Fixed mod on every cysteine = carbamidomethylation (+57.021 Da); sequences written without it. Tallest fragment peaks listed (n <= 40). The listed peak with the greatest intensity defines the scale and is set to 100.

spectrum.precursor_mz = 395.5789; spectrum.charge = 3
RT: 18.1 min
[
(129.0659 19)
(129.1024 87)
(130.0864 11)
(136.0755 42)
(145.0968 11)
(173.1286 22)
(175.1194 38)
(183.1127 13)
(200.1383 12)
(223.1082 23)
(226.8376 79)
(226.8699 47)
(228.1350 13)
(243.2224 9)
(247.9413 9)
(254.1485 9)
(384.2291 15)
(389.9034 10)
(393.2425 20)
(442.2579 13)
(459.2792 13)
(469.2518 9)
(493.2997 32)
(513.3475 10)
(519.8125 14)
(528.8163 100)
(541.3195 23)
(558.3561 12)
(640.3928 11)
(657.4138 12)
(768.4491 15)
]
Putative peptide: KATVQVVAGRR
Conf.: very strong
Other contenders: -
Theoretical neutral mass: 1183.7149 Da | Precursor mass error: -0.1 ppm | Explained intensity: 49% | Backbone bonds with an ion: 7 of 10 | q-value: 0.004 | Species: Equus caballus | Neutral mass: 1183.715 Da
Assignments: y10(2+) 528.8163 | y1 175.1194 | y9(2+) 493.2997 | y5-17 541.3195 | y7(2+) 393.2425 | AG internal 129.0659 | y7-17 768.4491 | y10-18(2+) 519.8125 | b2-17 183.1127 | VQ internal 228.1350 | y4-17 442.2579 | y4 459.2792 | y5 558.3561 | b2 200.1383 | y6 657.4138 | y6-17 640.3928 | precursor-17(3+) 389.9034

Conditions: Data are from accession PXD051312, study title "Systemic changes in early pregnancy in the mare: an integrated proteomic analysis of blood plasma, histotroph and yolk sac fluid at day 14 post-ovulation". The biological material was derived from Equus caballus. Sample details: health: non-pregnant; time: day 14 post-ovulation. The proteins were cleaved with trypsin. The experiment used HCD for fragmentation.